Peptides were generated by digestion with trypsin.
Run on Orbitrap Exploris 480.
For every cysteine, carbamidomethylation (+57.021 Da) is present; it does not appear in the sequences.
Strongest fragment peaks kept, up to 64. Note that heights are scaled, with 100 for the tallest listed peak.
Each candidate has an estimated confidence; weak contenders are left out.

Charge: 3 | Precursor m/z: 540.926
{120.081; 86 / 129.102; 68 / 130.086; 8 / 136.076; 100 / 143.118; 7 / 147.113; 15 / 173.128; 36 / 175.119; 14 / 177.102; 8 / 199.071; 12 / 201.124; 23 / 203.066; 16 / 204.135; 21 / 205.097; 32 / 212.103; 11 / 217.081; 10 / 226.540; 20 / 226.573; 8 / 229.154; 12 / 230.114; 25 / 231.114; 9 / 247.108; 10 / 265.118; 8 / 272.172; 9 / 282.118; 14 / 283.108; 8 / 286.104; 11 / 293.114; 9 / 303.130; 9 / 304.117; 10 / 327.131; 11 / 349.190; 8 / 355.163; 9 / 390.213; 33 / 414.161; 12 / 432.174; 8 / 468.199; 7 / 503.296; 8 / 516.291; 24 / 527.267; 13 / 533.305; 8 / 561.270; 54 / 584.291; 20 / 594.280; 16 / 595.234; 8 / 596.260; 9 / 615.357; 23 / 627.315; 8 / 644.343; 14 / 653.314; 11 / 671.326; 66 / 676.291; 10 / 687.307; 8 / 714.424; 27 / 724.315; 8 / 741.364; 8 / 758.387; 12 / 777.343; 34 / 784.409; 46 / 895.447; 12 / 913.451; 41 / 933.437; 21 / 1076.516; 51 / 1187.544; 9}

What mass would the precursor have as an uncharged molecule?
1619.756 Da, found by subtracting 1.00728 from the m/z and multiplying the difference by 3.

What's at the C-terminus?
Lysine (K).

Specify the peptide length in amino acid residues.
Peptide length = 14 residues.

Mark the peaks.
129.10 is y1-H2O, 130.09 is y1-NH3, 136.08 is immonium Y, 147.11 is y1, 173.13 is a2, 199.07 is int. DT-H2O, 201.12 is b2, 203.07 is int. SD, 204.14 is y2, 212.10 is int. TQ-H2O, 217.08 is int. DT, 230.11 is int. TQ, 265.12 is int. YE-CO, 282.12 is int. SGH, 293.11 is int. YE, 390.21 is y3, 432.17 is int. SDTQ, 468.20 is int. SGHW, 527.27 is y4, 584.29 is y5, 594.28 is y10-NH3^2, 653.31 is y11^2, 671.33 is y6, 784.41 is y7, 895.45 is y8-H2O, 913.45 is y8, 1076.52 is y9, 1187.54 is y10-NH3

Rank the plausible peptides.
ISDTQYEISGHWGK [99%]
Looks chimeric with: FGVTDPDAMK, charge 2, m/z 540.75; its peaks: 205.10 is b2, 349.19 is y3, 561.27 is y5, 777.34 is y7, 933.44 is y9